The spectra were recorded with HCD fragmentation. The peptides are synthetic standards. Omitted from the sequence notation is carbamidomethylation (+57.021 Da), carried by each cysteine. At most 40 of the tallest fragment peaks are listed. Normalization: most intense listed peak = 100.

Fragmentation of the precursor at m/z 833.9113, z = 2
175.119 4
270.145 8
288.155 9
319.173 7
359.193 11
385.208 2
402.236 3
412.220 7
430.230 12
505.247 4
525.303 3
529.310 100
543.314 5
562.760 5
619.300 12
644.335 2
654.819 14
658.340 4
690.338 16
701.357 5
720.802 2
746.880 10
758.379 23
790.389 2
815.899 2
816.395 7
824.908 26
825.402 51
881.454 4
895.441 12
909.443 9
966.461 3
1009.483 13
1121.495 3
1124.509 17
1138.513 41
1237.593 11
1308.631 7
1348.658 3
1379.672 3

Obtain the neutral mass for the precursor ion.
Mass (neutral) 1665.808 Da, computed as (m/z − 1.00728) × 2.

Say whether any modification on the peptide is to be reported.
None to report.

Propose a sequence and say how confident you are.
- SSLAALDNHGGDPLGSR (high, 99%)

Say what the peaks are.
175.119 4 y1
270.145 8 b3-18
288.155 9 b3
319.173 7 y3
359.193 11 b4
385.208 2 unknown
402.236 3 a5
412.220 7 b5-18
430.230 12 b5
505.247 4 y10^2
525.303 3 b6-18
529.310 100 y5
543.314 5 b6
562.760 5 y11^2
619.300 12 y12^2
644.335 2 y6
654.819 14 y13^2
658.340 4 b7
690.338 16 y14^2
701.357 5 y7
720.802 2 unknown
746.880 10 y15^2
758.379 23 y8
790.389 2 y16^2
815.899 2 unknown
816.395 7 unknown
824.908 26 precursor-18^2
825.402 51 precursor-17^2
881.454 4 a9
895.441 12 y9
909.443 9 b9
966.461 3 b10
1009.483 13 y10
1121.495 3 b12-17
1124.509 17 y11
1138.513 41 b12
1237.593 11 y12
1308.631 7 y13
1348.658 3 b14
1379.672 3 y14

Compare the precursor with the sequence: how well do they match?
Error in ppm: +0.6 (calculated m/z 833.9108).

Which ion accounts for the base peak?
The peak at m/z 529.310 comes from y5, that is, the last 5 residues (PLGSR), charge 1+.